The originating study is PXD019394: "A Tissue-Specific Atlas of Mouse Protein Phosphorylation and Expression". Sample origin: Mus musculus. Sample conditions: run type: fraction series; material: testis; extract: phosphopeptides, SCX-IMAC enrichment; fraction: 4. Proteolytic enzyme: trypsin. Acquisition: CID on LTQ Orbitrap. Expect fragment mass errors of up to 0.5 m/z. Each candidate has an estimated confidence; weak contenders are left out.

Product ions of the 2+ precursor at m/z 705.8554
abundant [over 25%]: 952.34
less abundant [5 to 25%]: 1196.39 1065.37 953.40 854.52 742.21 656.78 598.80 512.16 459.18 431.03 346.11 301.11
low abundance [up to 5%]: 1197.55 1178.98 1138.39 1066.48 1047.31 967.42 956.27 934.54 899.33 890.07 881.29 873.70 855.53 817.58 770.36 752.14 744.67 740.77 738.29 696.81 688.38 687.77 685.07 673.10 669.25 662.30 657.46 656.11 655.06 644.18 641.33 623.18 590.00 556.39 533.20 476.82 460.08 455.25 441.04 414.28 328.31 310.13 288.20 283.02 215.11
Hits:
#1 TLMLPLTEGS[Phospho]LR, confident
PTMs: phosphorylation on S10
Calculated mass: 1409.6990 Da
Share of listed intensity explained: 86%
Source protein: Mitoguardin 2 (Miga2, Q8BK03)
Location: 267-278
Stretches of unproven order: T1-L2, P5-L6, S10-R12
Fragment assignments: b2 = 215.11, b3 = 346.11, y4-H3PO4 = 414.28, a4 = 431.03, b4-H2O = 441.04, y3 = 455.25, b4 = 459.18, b4 isotope = 460.08, y8^2+ = 476.82, y4 = 512.16, y9^2+ = 533.20, y10^2+ = 598.80, y5-H2O = 623.18, y6-H3PO4 = 644.18, precursor-H3PO4^2+ = 656.78, b6 = 669.25, y6 = 742.21, b7 = 770.36, y8-H3PO4 = 854.52, y8-H3PO4 isotope = 855.53, b8-H2O = 881.29, b8 = 899.33, y8-H2O = 934.54, y8 = 952.34, y8 isotope = 953.40, b9 = 956.27, y9-H3PO4 = 967.42, y9 = 1065.37, y9 isotope = 1066.48, b11-H3PO4 = 1138.39, y10 = 1196.39, y10 isotope = 1197.55